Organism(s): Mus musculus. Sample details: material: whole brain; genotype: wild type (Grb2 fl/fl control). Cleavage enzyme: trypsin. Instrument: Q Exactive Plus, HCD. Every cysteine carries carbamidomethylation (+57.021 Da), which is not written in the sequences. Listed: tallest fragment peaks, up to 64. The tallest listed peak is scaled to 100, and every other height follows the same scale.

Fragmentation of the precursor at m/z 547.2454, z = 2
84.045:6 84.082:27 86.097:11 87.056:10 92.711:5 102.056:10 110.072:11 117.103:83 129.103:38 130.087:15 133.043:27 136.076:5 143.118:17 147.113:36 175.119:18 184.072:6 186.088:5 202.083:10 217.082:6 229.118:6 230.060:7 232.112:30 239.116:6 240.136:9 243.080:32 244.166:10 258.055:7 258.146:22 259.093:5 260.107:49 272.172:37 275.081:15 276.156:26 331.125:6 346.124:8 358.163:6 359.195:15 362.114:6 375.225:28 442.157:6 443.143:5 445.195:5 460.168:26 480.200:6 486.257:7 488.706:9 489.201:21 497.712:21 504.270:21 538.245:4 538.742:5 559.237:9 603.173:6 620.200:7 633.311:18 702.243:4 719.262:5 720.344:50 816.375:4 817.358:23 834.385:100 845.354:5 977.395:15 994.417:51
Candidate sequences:
* VCNSEEVEK, 0.99
Modifications: only the fixed ones | Chemical formula: C43H72N12O19S | Mass error: +0.5 ppm | Intensity explained: 71% | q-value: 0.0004 | Source protein: D-beta-hydroxybutyrate dehydrogenase, mitochondrial (Bdh1, Q80XN0) | Protein positions: 114-122 | Observed mass: 1092.476 Da | Cleavage: one end was not made by the enzyme
Explained peaks: y_7 834.39 | y_8 994.42 | y_6 720.34 | b_2 260.11 | y_1-H2O 129.10 | y_1 147.11 | a_2 232.11 | y_3 375.23 | immonium C(cam) 133.04 | immonium K-NH3 84.08 | y_2 276.16 | internal-NSEE 460.17 | y_7-NH3 817.36 | y_2-H2O 258.15 | y_8-NH3^2+ 489.20 | y_4 504.27 | y_8^2+ 497.71 | y_5 633.31 | internal-CN 275.08 | y_1-NH3 130.09 | y_8-NH3 977.40 | immonium E 102.06 | internal-NS 202.08 | immonium N 87.06 | y_8-H2O^2+ 488.71 | internal-SEE 346.12 | y_4-H2O 486.26 | immonium E-H2O 84.05 | internal-SE 217.08 | internal-EV 229.12 | internal-NSE 331.13 | internal-EEV 358.16 | internal-NS-H2O 184.07 | internal-CNS 362.11 | b_6 719.26 | internal-EE 259.09 | precursor-H2O^2+ isotope 538.74 | internal-SEEV 445.20 | y_7-H2O 816.38 | b_6-NH3 702.24 | precursor-H2O^2+ 538.25